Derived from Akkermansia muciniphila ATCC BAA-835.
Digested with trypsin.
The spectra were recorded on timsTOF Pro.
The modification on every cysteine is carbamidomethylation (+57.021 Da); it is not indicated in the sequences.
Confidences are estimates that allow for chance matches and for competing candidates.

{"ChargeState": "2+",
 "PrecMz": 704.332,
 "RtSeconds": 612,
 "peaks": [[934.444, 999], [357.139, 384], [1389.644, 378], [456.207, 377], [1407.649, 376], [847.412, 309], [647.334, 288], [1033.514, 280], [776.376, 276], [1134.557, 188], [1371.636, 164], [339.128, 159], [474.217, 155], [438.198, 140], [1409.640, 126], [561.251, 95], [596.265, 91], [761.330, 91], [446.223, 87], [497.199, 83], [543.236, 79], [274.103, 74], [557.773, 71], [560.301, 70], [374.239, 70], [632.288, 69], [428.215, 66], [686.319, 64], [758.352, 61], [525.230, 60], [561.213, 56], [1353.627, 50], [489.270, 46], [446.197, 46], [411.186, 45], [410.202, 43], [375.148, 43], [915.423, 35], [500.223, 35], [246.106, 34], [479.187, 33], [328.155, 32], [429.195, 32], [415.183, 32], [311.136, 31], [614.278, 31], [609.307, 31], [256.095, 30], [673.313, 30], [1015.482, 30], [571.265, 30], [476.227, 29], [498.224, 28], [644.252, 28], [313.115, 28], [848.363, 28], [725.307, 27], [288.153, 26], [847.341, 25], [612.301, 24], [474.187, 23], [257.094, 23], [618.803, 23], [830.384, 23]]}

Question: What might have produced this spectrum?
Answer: DGTTVSAESADLNK - 99%

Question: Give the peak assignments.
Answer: a3 at 246.11, b3-18 at 256.10, b3 at 274.10, int(TVS) at 288.15, b4-18 at 357.14, y3 at 374.24, b4 at 375.15, a5 at 446.22, b5-18 at 456.21, b5 at 474.22, y4 at 489.27, b6-18 at 543.24, y5 at 560.30, b6 at 561.25, y12-18^2 at 609.31, b7-18 at 614.28, b7 at 632.29, y6 at 647.33, b8 at 761.33, y7 at 776.38, y8-17 at 830.38, y8 at 847.41, b9 at 848.36, y9 at 934.44, y10 at 1033.51, y11 at 1134.56, prec at 1407.65

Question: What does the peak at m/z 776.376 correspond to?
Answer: m/z 776.376 is y7: the last 7 residues (ESADLNK), charge 1+.

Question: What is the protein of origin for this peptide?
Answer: Outer membrane autotransporter barrel domain protein (Amuc_0687, B2UPY9), residues 302 to 315.

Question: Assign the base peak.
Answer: The identity of the m/z 934.444 peak is y9: the last 9 residues (SAESADLNK), charge 1+.